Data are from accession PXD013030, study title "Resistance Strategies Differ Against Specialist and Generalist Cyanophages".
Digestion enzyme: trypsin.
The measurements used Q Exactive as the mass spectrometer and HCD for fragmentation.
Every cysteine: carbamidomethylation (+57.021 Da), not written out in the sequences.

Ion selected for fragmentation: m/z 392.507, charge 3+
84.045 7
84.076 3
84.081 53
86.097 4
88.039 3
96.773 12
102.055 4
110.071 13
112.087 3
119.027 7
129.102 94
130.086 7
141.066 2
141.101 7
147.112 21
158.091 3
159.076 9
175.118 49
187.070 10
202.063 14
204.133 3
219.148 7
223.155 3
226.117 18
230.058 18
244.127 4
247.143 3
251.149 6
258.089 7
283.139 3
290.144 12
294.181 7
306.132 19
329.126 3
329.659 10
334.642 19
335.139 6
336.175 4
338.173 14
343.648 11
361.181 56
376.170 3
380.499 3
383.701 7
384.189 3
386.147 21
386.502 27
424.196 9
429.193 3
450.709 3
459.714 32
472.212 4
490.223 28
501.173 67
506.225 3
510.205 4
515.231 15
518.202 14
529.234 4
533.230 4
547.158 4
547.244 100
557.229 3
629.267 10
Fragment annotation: -
Likeliest peptide: no confident match